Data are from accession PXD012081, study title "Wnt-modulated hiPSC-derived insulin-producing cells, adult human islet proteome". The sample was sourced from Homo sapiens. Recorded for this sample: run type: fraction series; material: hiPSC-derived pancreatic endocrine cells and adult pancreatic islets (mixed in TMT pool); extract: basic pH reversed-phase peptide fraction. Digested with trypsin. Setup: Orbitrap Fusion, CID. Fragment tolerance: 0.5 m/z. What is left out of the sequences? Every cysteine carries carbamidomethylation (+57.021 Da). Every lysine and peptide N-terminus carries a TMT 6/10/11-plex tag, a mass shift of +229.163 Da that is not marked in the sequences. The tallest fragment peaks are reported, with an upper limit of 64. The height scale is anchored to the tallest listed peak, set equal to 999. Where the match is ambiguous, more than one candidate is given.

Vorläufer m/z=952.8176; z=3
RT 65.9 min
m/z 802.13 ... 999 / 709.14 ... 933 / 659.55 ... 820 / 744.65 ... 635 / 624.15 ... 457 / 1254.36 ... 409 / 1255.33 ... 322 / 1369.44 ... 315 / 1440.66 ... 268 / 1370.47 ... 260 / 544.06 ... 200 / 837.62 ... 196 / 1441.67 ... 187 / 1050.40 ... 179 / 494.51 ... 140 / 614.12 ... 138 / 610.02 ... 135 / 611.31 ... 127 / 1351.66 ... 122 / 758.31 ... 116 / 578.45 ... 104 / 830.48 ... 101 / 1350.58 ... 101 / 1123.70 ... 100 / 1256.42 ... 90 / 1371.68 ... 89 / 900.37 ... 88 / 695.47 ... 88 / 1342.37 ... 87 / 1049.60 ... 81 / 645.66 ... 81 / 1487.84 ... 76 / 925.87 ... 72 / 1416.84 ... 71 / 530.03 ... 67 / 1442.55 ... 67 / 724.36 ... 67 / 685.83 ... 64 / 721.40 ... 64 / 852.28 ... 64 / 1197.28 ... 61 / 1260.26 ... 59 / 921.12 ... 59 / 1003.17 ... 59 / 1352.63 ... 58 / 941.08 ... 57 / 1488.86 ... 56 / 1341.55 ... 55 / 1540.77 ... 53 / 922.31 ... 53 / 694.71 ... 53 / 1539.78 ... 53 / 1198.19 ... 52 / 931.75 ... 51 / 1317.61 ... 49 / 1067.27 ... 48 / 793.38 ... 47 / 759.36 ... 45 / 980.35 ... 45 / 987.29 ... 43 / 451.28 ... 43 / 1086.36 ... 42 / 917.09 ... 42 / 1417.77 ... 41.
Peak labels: 451.28 y3, 494.51 b5²⁺, 544.06 b6²⁺, 611.31 y4, 624.15 b7²⁺, 659.55 b8²⁺, 709.14 b9²⁺, 724.36 y5, 744.65 b10²⁺, 802.13 b11²⁺, 830.48 b12²⁺, 852.28 y6, 980.35 y7, 1003.17 b15²⁺, 1067.27 b16²⁺, 1123.70 b17²⁺, 1254.36 y10, 1255.33 y10 iso1, 1260.26 b19²⁺, 1317.61 b8, 1341.55 b20²⁺, 1369.44 y11, 1370.47 y11 iso1, 1416.84 b9, 1417.77 b9 iso1, 1440.66 y12, 1441.67 y12 iso1, 1487.84 b10, 1488.86 b10 iso1, 1539.78 y13, 1540.77 y13 iso1
What it could be: {"QKGTNVCAVAN[+0.9840]GGCQQLCLYR": 0.98}
Modifications: deamidation on N11; Precursor mass error: +2.2 ppm; Matched intensity: 73%; Bonds covered: 15 of 20; Source protein: Prolow-density lipoprotein receptor-related protein 1 (LRP1, Q07954); Protein positions: 2153-2173; Species: Homo sapiens; Observed mass: 2855.431 Da